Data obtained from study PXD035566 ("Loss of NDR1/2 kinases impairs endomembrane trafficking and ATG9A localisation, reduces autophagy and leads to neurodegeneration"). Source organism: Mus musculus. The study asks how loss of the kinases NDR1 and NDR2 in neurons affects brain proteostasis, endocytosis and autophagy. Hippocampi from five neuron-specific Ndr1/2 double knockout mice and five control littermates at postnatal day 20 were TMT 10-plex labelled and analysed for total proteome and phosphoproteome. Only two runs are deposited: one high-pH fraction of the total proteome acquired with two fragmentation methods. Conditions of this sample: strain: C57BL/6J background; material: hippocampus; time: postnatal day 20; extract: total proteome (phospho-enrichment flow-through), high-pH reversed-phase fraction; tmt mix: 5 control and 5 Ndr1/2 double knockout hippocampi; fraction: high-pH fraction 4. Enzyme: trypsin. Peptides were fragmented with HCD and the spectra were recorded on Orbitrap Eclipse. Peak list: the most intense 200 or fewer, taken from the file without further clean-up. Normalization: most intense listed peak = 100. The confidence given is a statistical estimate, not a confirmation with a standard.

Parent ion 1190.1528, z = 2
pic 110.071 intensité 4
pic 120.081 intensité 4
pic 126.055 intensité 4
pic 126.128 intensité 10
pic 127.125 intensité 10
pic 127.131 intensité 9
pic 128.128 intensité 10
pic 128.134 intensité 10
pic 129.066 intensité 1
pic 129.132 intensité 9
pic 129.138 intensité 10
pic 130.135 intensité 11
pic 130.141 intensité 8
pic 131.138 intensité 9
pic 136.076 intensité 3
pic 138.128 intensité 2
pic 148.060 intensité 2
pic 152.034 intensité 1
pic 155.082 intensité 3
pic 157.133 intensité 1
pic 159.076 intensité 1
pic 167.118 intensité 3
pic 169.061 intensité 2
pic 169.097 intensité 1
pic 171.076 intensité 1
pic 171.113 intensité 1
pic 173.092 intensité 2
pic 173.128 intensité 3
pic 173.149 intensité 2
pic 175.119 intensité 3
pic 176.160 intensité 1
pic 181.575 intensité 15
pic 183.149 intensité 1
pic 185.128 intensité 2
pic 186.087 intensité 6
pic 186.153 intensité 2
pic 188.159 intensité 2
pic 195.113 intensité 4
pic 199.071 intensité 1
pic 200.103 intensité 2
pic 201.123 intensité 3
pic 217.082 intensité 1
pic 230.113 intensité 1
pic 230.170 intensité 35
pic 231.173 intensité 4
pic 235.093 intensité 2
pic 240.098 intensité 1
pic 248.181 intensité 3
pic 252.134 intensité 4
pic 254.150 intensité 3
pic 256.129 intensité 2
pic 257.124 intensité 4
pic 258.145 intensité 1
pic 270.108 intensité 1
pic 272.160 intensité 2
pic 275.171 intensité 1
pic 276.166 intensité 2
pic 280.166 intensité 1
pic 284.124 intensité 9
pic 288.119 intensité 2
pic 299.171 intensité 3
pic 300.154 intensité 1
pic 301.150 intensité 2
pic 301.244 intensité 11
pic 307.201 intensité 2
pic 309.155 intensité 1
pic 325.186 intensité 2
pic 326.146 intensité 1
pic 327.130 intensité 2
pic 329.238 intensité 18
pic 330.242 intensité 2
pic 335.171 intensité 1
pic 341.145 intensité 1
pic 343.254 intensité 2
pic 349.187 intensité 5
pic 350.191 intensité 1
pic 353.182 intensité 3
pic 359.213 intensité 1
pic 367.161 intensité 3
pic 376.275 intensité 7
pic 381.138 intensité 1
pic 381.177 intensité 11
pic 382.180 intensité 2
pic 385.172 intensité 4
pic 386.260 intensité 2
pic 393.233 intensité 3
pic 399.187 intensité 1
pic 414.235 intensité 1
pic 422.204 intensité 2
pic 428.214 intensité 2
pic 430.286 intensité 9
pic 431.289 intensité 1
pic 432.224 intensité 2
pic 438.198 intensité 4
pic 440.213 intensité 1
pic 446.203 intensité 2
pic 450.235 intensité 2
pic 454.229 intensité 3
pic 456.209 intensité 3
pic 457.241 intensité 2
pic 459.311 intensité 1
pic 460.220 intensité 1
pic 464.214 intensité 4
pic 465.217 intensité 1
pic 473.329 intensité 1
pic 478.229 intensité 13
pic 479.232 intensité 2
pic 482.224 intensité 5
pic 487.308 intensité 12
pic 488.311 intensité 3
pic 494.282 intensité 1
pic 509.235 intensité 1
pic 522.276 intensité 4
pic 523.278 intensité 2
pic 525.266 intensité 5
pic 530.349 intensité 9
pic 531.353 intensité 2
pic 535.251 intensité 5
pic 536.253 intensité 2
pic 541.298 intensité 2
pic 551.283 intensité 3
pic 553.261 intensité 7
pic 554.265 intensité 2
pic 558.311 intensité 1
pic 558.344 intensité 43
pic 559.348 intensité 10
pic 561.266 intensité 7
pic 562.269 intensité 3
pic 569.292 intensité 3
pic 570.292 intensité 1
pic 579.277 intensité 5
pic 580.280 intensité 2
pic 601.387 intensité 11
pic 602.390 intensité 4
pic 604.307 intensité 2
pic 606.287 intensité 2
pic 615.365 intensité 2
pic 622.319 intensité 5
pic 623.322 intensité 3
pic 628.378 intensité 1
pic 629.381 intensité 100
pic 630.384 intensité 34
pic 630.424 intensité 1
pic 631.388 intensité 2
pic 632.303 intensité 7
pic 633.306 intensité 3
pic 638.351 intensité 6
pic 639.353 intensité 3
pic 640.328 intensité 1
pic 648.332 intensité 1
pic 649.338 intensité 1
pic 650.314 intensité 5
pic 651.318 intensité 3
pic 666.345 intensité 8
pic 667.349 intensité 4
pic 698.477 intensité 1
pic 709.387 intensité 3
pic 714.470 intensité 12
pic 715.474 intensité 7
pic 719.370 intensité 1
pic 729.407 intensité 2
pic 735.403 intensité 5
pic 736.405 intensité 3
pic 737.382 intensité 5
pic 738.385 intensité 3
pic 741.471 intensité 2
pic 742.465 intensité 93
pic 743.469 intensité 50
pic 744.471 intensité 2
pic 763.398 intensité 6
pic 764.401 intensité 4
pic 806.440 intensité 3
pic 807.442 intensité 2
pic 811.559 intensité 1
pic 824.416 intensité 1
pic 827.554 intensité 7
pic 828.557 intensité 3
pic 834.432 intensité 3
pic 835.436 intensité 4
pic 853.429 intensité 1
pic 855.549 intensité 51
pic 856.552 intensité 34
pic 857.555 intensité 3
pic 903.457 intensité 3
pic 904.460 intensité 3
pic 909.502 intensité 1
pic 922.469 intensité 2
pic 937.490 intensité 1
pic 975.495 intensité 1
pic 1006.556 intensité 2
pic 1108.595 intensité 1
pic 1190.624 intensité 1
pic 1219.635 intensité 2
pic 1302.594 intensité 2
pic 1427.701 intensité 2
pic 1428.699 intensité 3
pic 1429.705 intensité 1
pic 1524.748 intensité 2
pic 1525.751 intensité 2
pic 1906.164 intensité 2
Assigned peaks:
| m/z | ion |
|---|---|
| 148.060 | y1+ |
| 235.093 | y2+ |
| 1427.701 | y15+ |
| 1524.748 | y16+ |
| 329.238 | b1+ |
| 430.286 | b2+ |
| 487.308 | b3+ |
| 558.344 | b4+ |
| 629.381 | b5+ |
| 742.465 | b6+ |
| 855.549 | b7+ |
| 217.082 | y2-H2O+ |
| 288.119 | y3-H2O+ |
| 301.244 | a1+ |
| 459.311 | a3+ |
| 530.349 | a4+ |
| 601.387 | a5+ |
| 714.470 | a6+ |
| 827.554 | a7+ |
| 129.066 | internal GA |
| 155.082 | internal PG |
| 157.133 | internal AL-CO |
| 159.076 | internal TG |
| 167.118 | internal PP-CO |
| 171.113 | internal LG |
| 173.092 | internal TA |
| 173.128 | internal SL-CO |
| 185.128 | internal AL |
| 186.087 | internal GQ |
| 195.113 | internal PP |
| 200.103 | internal QA |
| 201.123 | internal SL |
| 230.113 | internal TGA |
| 252.134 | internal PPG |
| 254.150 | internal LAS-H2O |
| 257.124 | internal GQA |
| 258.145 | internal SLG |
| 272.160 | internal LAS |
| 284.124 | internal PGE |
| 299.171 | internal LGQ |
| 301.150 | internal TGAA |
| 349.187 | internal PPPG |
| 381.177 | internal PPGE |
| 385.172 | internal PGET |
| 456.209 | internal PGETA |
| 478.229 | internal PPPGE |
| 482.224 | internal PPGET |
| 553.261 | internal PPGETA |
| 569.292 | internal PGETAL |
| 579.277 | internal PPPGET |
| 230.170 | intact tag |
| 126.128 | tag reporter |
| 127.125 | tag reporter |
| 127.131 | tag reporter |
| 128.128 | tag reporter |
| 128.134 | tag reporter |
| 129.132 | tag reporter |
| 129.138 | tag reporter |
| 130.135 | tag reporter |
| 130.141 | tag reporter |
| 131.138 | tag reporter |
| 231.173 | intact tag 13C |
| 330.242 | b1+ 13C |
| 350.191 | internal PPPG 13C |
| 382.180 | internal PPGE 13C |
| 431.289 | b2+ 13C |
| 479.232 | internal PPPGE 13C |
| 488.311 | b3+ 13C |
| 531.353 | a4+ 13C |
| 554.265 | internal PPGETA 13C |
| 559.348 | b4+ 13C |
| 570.292 | internal PGETAL 13C |
| 580.280 | internal PPPGET 13C |
| 602.390 | a5+ 13C |
| 630.384 | b5+ 13C |
| 631.388 | b5+ 13C2 |
| 715.474 | a6+ 13C |
| 743.469 | b6+ 13C |
| 744.471 | b6+ 13C2 |
| 828.557 | a7+ 13C |
| 856.552 | b7+ 13C |
| 857.555 | b7+ 13C2 |
| 1428.699 | y15+ 13C |
| 1429.705 | y15+ 13C2 |
| 1525.751 | y16+ 13C |
Proposed sequence: [TMT6plex]-VTGAALIPPPGETALASLGQASE (strong)
PTMs: a TMT 6/10/11-plex tag on the N-terminus; Calculated mass: 2378.2896 Da; Precursor error: +0.6 ppm; Cleavages seen: 10 of 22